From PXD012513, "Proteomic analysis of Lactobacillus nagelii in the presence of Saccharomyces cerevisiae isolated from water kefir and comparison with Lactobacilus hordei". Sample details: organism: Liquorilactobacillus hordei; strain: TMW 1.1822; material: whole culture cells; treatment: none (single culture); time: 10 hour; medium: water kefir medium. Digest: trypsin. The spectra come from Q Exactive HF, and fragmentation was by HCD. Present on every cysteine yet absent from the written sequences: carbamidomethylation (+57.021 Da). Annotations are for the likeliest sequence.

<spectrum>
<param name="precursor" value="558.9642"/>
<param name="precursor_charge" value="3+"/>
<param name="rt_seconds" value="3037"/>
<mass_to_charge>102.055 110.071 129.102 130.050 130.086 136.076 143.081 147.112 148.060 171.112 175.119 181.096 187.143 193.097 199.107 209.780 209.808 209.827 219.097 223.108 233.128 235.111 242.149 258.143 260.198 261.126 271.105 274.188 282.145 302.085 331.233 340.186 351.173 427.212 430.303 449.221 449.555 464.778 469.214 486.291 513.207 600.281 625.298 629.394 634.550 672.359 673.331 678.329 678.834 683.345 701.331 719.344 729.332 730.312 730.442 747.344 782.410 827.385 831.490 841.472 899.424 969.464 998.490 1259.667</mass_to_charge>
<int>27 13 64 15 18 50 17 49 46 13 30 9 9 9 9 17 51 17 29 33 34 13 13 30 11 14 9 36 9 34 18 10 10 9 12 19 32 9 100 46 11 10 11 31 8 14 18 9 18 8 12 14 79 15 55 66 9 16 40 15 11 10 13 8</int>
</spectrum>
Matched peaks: y1 +K (147.112), y2 +L (260.198), y3 +A (331.233), y4 +V (430.303), y6 +AQ (629.394), y7 +T (730.442), y8 +T (831.490), y9^2 +P (464.778), b6 (747.344), y1-18 (129.102), y1-17 (130.086), b4-18 (469.214), b4-18^2 (235.111), b6-18 (729.332), b6-17 (730.312), b7-17 (827.385), a1 (102.055), a6 (719.344), internal-VA (171.112), internal-PT-18 (181.096), internal-PT (199.107), imm(Y) (136.076)
Plausible peptides:
1. ESNRPYPTTAQVALK - 99%
Molecular formula: C73H119N21O24 | Monoisotopic mass: 1673.8737 Da | Mass error: -1.7 ppm | Intensity explained: 48% | Source protein: FAD-dependent oxidoreductase (BSQ49_11245, A0A3Q8CZB4) | Organism: Liquorilactobacillus hordei | Observed mass: 1673.871 Da